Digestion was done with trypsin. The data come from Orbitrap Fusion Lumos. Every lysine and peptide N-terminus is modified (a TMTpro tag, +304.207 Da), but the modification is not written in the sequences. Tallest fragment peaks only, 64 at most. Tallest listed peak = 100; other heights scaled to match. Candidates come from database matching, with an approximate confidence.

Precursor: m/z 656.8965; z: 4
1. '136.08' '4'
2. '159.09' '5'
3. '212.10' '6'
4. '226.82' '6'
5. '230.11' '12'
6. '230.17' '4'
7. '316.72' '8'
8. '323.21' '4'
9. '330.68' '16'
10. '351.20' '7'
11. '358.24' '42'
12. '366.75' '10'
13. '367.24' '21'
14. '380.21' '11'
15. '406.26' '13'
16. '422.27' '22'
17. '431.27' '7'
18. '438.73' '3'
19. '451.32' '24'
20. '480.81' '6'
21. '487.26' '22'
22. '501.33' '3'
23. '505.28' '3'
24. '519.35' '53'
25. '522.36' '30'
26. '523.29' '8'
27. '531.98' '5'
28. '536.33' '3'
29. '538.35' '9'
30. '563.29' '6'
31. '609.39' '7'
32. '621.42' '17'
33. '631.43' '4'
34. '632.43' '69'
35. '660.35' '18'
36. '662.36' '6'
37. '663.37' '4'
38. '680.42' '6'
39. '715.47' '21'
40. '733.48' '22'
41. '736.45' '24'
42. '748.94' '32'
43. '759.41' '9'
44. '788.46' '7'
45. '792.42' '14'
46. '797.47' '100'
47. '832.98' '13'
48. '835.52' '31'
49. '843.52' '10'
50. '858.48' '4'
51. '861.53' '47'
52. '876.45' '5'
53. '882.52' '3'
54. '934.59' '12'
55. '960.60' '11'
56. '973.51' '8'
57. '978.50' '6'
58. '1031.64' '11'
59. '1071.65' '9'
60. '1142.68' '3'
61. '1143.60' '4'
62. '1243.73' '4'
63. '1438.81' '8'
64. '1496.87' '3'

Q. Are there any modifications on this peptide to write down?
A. No reportable modification.

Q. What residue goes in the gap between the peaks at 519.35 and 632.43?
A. A residue mass of 113.08, that of leucine or isoleucine (L/I), matches the observed gap of 113.08.

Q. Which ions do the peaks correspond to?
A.
- y1 +K, 451.32
- y2 +A, 522.36
- y3 +V, 621.42
- y4 +D, 736.45
- y5 +V, 835.52
- y6 +V, 934.59
- y7 +H, 1071.65
- y7++, 536.33
- y8 +A, 1142.68
- y9 +T, 1243.73
- y12 +PGV, 1496.87
- y12++, 748.94
- y13++ +P, 797.47
- y13+++, 531.98
- y14++ +A, 832.98
- y15++ +V, 882.52
- b1 +T, 406.26
- b2 +L, 519.35
- b3 +L, 632.43
- b4 +T, 733.48
- b5 +Q, 861.53
- b6 +V, 960.60
- b7 +A, 1031.64
- y13-H2O++, 788.46
- b2-H2O, 501.33
- b4-H2O, 715.47
- b5-H2O, 843.52
- internal TQ-H2O, 212.10
- internal TQ, 230.11
- internal PPGV, 351.20
- internal PPGVTA, 523.29
- internal PGVTAH, 563.29

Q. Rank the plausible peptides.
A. TLLTQVAPPGVTAHVVDVAK
Confidence: firm, 99%
Likely co-fragmented peptide: TWAEWYM[Oxidation]AASK (3+), giving y2 538.35, y3 609.39, b3 663.37, y4 680.42, b4 792.42, b5 978.50